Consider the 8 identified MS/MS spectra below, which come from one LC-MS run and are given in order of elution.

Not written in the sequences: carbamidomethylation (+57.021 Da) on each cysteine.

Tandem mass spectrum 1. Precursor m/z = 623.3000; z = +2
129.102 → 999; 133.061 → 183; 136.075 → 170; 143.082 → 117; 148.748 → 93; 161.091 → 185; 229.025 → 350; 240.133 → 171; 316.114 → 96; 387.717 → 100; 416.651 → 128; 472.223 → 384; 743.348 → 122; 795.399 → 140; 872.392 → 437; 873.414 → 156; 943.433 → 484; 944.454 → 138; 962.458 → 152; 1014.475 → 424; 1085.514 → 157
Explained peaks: y2 at 161.091, b7 at 743.348, b8 at 872.392, b9 at 943.433, b9++ at 472.223, b10 at 1014.475, b11 at 1085.514, y2-H2O at 143.082, internal AED at 316.114
Peptide: KVAEDEAEAAAAA, probability 90%
Mods: none
Backbone bonds with an ion: 5 of 12
Taxon: Homo sapiens
Residues the ladder does not order: K1-A7

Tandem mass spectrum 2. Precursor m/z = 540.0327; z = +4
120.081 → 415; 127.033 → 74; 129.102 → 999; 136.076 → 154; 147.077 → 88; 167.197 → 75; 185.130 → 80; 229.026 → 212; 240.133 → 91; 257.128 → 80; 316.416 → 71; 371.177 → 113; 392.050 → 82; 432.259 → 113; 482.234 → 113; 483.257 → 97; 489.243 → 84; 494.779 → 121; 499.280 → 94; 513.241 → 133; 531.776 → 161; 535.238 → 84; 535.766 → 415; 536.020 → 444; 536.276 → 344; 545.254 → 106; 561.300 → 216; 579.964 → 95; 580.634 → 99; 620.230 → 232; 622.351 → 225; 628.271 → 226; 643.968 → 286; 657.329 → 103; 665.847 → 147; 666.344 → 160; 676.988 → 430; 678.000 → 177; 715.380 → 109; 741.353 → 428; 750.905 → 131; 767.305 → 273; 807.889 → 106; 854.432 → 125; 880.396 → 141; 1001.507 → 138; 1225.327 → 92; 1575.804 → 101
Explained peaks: y4 at 432.259, y5 at 561.300, y9++ at 545.254, y11++ at 665.847, y12++ at 715.380, y13++ at 750.905, b6 at 657.329, b2-H2O at 240.133, b15-H2O++ at 854.432, precursor-NH3++++ at 535.766, immonium Y at 136.076, precursor-NH3++++ isotope at 536.020, y11++ isotope at 666.344
Peptide: KEAAQEAVKLYNNHEIRSG, probability 90%
Mods: none
Backbone bonds with an ion: 6 of 18
Taxon: Homo sapiens
Residues the ladder does not order: K1-E6, K9-L10, Y11-H14, I16-G19
Looks chimeric with: KSEDCFILDHGKDG (3+, m/z 540.92): y5 at 513.241, y6 at 628.271, y7 at 741.353, b6 at 767.305, y9 at 1001.507

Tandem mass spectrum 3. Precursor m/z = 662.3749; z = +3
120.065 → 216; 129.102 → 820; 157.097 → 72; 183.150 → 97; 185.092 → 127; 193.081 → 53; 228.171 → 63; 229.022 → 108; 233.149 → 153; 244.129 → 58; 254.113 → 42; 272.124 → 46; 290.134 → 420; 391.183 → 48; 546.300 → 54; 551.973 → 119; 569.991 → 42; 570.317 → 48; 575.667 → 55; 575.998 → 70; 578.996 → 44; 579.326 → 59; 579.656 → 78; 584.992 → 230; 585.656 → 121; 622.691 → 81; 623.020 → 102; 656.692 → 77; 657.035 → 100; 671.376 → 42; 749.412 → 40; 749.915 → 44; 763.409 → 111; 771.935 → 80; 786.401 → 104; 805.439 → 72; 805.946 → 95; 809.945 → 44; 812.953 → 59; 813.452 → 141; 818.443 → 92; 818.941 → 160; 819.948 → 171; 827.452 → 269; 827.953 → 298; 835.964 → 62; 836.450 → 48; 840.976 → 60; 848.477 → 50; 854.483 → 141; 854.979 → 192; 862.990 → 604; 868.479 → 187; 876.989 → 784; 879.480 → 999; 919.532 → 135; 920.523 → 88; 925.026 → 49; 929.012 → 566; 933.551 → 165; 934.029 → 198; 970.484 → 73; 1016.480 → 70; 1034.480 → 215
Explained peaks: y1 at 120.065, y2 at 233.149, y14++ at 771.935, y15++ at 835.964, y16++ at 879.480, y17++ at 929.012, b2 at 228.171, b7 at 813.452, b15++ at 827.452, b16++ at 876.989, b15-H2O++ at 818.443, b15-NH3++ at 818.941, b16-NH3++ at 868.479, b17-NH3++ at 925.026, b15++ isotope at 827.953
Peptide: KVSQLQERTGRTAPTVIT, probability 90%
Mods: none
Backbone bonds with an ion: 8 of 17
Taxon: Homo sapiens
Residues the ladder does not order: L5-E7, R8-T15
Looks chimeric with: KLEATQDM(ox)TPSS (2+, m/z 662.31): y2 at 193.081, y3 at 290.134, y4 at 391.183, b6 at 671.376, b7 at 786.401, b9 at 1034.480

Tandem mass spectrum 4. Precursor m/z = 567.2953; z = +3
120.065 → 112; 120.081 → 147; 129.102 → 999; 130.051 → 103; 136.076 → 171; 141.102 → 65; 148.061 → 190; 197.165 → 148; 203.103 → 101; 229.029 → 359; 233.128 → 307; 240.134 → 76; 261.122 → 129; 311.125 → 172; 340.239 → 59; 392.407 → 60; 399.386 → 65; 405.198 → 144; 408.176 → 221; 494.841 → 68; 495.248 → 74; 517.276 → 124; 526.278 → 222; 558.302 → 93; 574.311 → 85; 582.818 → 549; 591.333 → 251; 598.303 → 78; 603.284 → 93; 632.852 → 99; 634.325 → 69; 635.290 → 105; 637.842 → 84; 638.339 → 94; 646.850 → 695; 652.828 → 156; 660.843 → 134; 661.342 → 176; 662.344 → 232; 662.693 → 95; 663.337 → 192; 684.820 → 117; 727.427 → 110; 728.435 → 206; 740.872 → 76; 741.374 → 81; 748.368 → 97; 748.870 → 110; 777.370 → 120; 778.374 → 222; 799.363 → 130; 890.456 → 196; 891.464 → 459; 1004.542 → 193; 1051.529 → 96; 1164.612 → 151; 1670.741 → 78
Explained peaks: y1 at 148.061, y2 at 311.125, y3 at 408.176, b9++ at 526.278, b10++ at 582.818, b11++ at 646.850, y1-H2O at 130.051, y13-H2O++ at 777.370, b9-H2O++ at 517.276, b10-NH3++ at 574.311, b11-H2O++ at 637.842, b11-NH3++ at 638.339, immonium Y at 136.076
Peptide: KIQRPPEDSIQPYE, probability 90%
Mods: none
Backbone bonds with an ion: 5 of 13
Taxon: Homo sapiens
Residues the ladder does not order: K1-S9

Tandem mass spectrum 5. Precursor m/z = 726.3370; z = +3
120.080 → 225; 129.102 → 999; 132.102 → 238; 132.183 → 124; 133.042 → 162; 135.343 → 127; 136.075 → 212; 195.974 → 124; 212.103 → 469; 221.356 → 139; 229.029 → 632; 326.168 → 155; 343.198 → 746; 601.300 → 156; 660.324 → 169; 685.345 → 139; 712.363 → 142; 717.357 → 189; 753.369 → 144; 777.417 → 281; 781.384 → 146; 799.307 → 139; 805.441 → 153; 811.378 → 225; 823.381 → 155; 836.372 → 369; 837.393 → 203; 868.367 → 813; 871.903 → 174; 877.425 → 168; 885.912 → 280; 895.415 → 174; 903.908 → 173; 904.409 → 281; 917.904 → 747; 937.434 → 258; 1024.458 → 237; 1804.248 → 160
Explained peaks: y1 at 132.102, y3 at 343.198, b2++ at 129.102, b6 at 777.417, b7 at 937.434, b14++ at 868.367, b15++ at 917.904, y3-NH3 at 326.168, internal PN at 212.103, immonium C(cam) at 133.042, immonium Y at 136.075
Peptide: KKYEDICPSTHNM(ox)DVPNI, probability 90%
Mods: oxidation on M13
Backbone bonds with an ion: 6 of 17
Residues the ladder does not order: Y3-I6, P8-D14, P16-N17

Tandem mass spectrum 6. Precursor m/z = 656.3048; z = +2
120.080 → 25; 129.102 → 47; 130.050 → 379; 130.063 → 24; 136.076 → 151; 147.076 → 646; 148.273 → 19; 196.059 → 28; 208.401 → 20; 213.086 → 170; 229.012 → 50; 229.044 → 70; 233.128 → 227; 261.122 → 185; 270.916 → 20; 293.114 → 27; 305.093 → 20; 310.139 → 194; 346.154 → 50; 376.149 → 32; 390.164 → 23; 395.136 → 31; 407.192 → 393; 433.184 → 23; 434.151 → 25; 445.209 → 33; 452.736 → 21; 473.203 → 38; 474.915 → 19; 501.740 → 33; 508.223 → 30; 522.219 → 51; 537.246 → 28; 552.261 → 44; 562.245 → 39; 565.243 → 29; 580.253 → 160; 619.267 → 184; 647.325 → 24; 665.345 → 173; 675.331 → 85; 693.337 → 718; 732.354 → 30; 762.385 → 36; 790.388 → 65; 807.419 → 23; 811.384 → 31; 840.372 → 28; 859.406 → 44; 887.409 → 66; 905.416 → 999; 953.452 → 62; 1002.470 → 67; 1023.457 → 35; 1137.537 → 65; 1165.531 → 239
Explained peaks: y1 at 147.076, y2 at 310.139, y3 at 407.192, y4 at 522.219, y5 at 619.267, y6 at 732.354, b3 at 346.154, b4 at 433.184, b5 at 580.253, b6 at 693.337, b7 at 790.388, b8 at 905.416, b9 at 1002.470, b9++ at 501.740, b10 at 1165.531, y1-NH3 at 130.050, y2-NH3 at 293.114, y3-NH3 at 390.164, b5-H2O at 562.245, b6-H2O at 675.331, b8-H2O at 887.409, a5 at 552.261, a6 at 665.345, a10 at 1137.537, internal PD at 213.086, internal PY-CO at 233.128, internal PY at 261.122, internal GCS at 305.093, internal DPY at 376.149, internal CSF at 395.136, internal PDPY at 473.203, internal CSFL at 508.223, immonium F at 120.080, immonium Y at 136.076
Peptide: KGCSFLPDPYQ, probability 99%
Mods: only the fixed ones
Backbone bonds with an ion: 8 of 10
Taxon: Homo sapiens
Residues the ladder does not order: K1-C3

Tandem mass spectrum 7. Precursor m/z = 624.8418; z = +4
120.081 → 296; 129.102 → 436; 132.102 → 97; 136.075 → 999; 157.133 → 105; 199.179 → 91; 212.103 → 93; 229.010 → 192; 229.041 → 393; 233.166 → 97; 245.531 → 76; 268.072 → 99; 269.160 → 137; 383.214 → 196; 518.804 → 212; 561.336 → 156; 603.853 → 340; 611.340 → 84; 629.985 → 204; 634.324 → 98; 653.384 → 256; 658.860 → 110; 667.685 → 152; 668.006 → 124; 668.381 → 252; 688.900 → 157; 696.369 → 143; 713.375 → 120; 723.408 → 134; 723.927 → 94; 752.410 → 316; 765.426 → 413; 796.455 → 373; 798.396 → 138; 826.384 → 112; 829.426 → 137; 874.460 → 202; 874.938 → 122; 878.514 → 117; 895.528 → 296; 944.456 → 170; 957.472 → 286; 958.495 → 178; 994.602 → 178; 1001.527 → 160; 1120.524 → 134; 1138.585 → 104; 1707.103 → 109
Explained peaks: y1 at 132.102, y6 at 829.426, y8 at 957.472, y9 at 1120.524, b9++ at 518.804, b11++ at 603.853, b12++ at 653.384, b13++ at 688.900, immonium F at 120.081, immonium Y at 136.075
Peptide: KLGRYSALFLGVAYGATRYNYL, probability 90%
Mods: none
Backbone bonds with an ion: 7 of 21
Taxon: Homo sapiens
Residues the ladder does not order: K1-F9, L10-G11, G15-A16, T17-Y21

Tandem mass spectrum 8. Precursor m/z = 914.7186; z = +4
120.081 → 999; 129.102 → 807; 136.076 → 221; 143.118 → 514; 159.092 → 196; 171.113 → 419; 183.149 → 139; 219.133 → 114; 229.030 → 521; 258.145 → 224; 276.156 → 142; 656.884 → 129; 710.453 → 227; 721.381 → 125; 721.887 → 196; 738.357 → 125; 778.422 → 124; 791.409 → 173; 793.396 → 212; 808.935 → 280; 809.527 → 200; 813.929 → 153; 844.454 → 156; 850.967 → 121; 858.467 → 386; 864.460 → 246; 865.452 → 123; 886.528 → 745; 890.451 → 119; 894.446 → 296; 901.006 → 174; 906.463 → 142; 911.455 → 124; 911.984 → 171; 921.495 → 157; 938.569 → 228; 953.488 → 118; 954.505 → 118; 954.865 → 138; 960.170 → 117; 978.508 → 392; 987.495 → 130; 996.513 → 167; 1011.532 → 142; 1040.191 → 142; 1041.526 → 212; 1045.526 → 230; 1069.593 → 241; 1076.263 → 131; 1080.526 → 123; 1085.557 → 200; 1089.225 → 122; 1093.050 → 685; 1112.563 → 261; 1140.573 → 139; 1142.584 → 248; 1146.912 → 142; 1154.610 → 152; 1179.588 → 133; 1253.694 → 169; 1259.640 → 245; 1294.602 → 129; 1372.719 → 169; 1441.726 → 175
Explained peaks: y2 at 219.133, y3 at 276.156, y8 at 954.505, y9 at 1011.532, y10 at 1112.563, y11 at 1259.640, y12 at 1372.719, b6 at 710.453, b7 at 809.527, b8 at 938.569, b9 at 1069.593, b12++ at 721.381, b13++ at 778.422, b14++ at 813.929, b15++ at 864.460, b17++ at 978.508, b20++ at 1093.050, b21++ at 1142.584, b26+++ at 953.488, b27+++ at 996.513, b28+++ at 1045.526, y3-H2O at 258.145, b16-H2O++ at 911.984, internal GL-CO at 143.118, internal GL at 171.113, immonium F at 120.081, b12++ isotope at 721.887
Peptide: KLQLNIVEMKDENATLDGGDVLFTGREFFVGLS, probability 99%
Mods: none
Backbone bonds with an ion: 20 of 32
Taxon: Homo sapiens
Residues the ladder does not order: K1-I6, K10-E12, L16-D17, G18-D20, F29-V30, L32-S33

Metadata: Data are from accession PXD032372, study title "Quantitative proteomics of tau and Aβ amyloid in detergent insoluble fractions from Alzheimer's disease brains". The sample was prepared from Homo sapiens. Experimental condition: material: frontal cortex; clinical group: Alzheimer's disease. Protein digestion was performed with Lys-N. Spectra were acquired by HCD fragmentation; the instrument was Orbitrap Eclipse.